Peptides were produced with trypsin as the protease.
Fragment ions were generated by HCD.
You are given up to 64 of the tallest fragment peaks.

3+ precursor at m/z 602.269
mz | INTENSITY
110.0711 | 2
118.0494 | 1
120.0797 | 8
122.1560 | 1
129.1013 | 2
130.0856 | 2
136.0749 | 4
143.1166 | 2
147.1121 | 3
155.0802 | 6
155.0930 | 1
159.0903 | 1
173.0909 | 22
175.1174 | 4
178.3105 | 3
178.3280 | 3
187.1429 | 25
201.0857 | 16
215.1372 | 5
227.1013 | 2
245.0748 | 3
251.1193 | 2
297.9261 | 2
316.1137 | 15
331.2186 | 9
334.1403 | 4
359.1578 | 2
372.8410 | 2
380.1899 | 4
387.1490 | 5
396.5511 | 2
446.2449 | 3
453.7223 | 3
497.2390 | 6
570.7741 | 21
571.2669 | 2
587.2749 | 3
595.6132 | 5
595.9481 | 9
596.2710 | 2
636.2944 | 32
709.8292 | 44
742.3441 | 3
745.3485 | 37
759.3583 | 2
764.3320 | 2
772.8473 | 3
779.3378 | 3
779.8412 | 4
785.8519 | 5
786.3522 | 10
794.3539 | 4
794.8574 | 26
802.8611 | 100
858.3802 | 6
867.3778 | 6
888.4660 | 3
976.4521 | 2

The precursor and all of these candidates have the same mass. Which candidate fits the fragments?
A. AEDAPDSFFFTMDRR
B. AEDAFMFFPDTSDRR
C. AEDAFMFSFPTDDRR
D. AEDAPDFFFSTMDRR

Best fit: C
Tally of matched b and y ions: 10 for A, 13 for B, 15 for C and 10 for D.

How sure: 0.99
Identified fragments: 120.08 (immonium F) | 173.09 (a2) | 175.12 (y1) | 201.09 (b2) | 245.07 (int. ED) | 316.11 (b3) | 331.22 (y2) | 334.14 (int. DAF) | 359.16 (a4) | 380.19 (y6^2) | 387.15 (b4) | 446.24 (y3) | 453.72 (y7^2) | 497.24 (y8^2) | 570.77 (y9^2) | 596.27 (parent-H2O^3) | 636.29 (y10^2) | 709.83 (y11^2) | 742.34 (y6-NH3) | 745.35 (y12^2) | 794.35 (y13-NH3^2) | 802.86 (y13^2) | 858.38 (y14-H2O^2) | 867.38 (y14^2) | 976.45 (y8-NH3)